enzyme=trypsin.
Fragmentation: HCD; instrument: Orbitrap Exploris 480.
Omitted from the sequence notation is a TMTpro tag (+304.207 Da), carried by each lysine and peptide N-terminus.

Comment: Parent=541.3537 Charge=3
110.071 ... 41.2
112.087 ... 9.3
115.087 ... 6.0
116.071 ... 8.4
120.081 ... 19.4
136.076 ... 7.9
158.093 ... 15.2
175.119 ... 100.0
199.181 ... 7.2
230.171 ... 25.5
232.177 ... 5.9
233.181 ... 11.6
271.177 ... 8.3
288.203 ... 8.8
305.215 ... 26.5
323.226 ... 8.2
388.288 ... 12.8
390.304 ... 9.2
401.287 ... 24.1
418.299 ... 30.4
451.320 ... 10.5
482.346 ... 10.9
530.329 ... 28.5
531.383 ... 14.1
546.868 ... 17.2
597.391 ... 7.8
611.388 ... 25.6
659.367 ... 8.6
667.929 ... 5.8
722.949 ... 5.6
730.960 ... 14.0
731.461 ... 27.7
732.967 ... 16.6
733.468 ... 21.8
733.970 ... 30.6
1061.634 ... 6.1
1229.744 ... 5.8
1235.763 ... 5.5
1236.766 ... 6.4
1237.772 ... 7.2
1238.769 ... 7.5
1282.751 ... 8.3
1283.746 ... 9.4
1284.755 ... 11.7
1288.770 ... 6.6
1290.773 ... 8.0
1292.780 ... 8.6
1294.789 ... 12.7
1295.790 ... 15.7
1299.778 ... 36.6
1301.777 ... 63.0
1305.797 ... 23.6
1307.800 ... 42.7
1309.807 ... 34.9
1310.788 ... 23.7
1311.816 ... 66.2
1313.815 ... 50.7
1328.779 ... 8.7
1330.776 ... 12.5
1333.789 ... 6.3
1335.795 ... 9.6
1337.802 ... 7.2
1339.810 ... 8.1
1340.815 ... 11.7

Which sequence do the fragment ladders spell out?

The precursor is at m/z 541.3537, its charge is 3+, and its neutral mass is 1621.039 Da.

The y-ion series, read from the C-terminus, with a start of 19.018 (water plus a proton):
y1 175.119: +156.101 = R
y2 288.203: +113.084 = L/I
y3 401.287: +113.084 = L/I
y4 530.329: +129.042 = E
y5 659.367: +129.038 = E
Subtract the last y ion from the whole peptide (MH+): 962.68 = a gap (residues unknown)

The b series goes from the N-terminus, and its starting value is a proton (1.007):
b1 418.299: +417.292 = L/I with the terminal +304.21
b2 531.383: +113.084 = L/I

Given the precursor mass, the b ion at 531.383 and the y ion at 659.367 break bonds that are 432.30 apart: K(+304.21)

Peptide matched to the spectrum: LIKEELIR, computed mass 1621.042 Da. The masses do not tell L from I, so that choice is not read from the ladders.

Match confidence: 0.98
Interpreted peaks: y1 at 175.119; y2 at 288.203; y3 at 401.287; y4 at 530.329; y5 at 659.367; b1 at 418.299; b2 at 531.383; b3(2+) at 482.346; b4(2+) at 546.868; b5(2+) at 611.388; b6(2+) at 667.929; y1-NH3 at 158.093; y2-NH3 at 271.177; a1 at 390.304; Imm-R-NH3 at 112.087; cleaved tag at 305.215